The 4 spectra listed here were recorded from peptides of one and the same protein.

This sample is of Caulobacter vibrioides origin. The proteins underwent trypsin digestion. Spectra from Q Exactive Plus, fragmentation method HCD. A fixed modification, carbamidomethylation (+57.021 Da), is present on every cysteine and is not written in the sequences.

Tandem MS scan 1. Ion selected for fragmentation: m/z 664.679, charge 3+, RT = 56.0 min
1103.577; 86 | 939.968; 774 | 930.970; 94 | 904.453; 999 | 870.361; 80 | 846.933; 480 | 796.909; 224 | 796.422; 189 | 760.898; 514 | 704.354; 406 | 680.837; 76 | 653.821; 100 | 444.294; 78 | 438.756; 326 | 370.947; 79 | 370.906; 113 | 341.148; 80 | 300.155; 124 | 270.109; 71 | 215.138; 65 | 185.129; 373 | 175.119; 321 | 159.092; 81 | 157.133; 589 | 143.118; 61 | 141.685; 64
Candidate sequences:
1. IADTALTWEDRFEAVVR (confident)
Peak identities: 175.119 -> y1+, 444.294 -> y4+, 438.756 -> y7++, 704.354 -> y11++, 760.898 -> y12++, 796.422 -> y13++, 846.933 -> y14++, 904.453 -> y15++, 939.968 -> y16++, 185.129 -> b2+, 300.155 -> b3+, 930.970 -> y16-H2O++, 157.133 -> a2+, 215.138 -> LT internal, 159.092 -> immonium W

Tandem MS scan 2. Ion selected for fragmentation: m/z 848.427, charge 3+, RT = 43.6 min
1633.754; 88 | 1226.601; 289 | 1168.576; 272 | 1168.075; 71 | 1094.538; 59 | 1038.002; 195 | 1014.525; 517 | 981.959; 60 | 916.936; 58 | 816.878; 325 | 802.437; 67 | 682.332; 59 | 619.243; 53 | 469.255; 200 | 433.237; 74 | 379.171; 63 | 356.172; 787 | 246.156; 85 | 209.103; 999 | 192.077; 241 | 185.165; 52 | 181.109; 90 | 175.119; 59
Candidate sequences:
1. AHFIIEVTPGDHPDPDLSQVEAR (confident)
Peak identities: 175.119 -> y1+, 246.156 -> y2+, 802.437 -> y7+, 1014.525 -> y9+, 1226.601 -> y11+, 682.332 -> y12++, 816.878 -> y15++, 916.936 -> y17++, 1038.002 -> y19++, 1094.538 -> y20++, 1168.075 -> y21++, 209.103 -> b2+, 356.172 -> b3+, 469.255 -> b4+, 181.109 -> a2+, 619.243 -> PGDHPD internal

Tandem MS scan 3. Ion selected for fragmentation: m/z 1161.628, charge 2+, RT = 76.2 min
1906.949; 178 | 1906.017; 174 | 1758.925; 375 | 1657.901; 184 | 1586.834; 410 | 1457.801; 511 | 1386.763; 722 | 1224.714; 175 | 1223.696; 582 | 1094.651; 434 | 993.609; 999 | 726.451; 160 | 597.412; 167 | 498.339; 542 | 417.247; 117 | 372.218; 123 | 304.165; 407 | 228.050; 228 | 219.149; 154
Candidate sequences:
1. FVGLFTAEAYETPAVEVPLIR (confident)
Peak identities: 498.339 -> y4+, 597.412 -> y5+, 726.451 -> y6+, 993.609 -> y9+, 1094.651 -> y10+, 1223.696 -> y11+, 1386.763 -> y12+, 1457.801 -> y13+, 1586.834 -> y14+, 1758.925 -> y16+, 1906.017 -> y17+, 304.165 -> b3+, 417.247 -> b4+, 219.149 -> a2+

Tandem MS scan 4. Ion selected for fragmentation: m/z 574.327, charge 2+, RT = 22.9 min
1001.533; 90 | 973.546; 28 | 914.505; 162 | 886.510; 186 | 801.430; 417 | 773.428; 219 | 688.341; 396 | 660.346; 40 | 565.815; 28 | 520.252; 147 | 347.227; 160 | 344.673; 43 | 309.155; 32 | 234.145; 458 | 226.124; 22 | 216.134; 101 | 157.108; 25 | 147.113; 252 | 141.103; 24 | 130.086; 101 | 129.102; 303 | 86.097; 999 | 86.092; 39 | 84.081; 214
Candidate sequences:
1. RAYEPAILSK (confident)
Peak identities: 147.113 -> y1+, 234.145 -> y2+, 347.227 -> y3+, 520.252 -> b4+, 309.155 -> b5++, 688.341 -> b6+, 344.673 -> b6++, 801.430 -> b7+, 914.505 -> b8+, 1001.533 -> b9+, 129.102 -> y1-H2O+, 130.086 -> y1-NH3+, 216.134 -> y2-H2O+, 660.346 -> a6+, 773.428 -> a7+, 886.510 -> a8+, 973.546 -> a9+, 565.815 -> prec-NH3++, 84.081 -> immonium K-NH3, 86.097 -> immonium L/I

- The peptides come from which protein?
  NAD-specific glutamate dehydrogenase GdhZ (gdhZ, A0A0H3C571).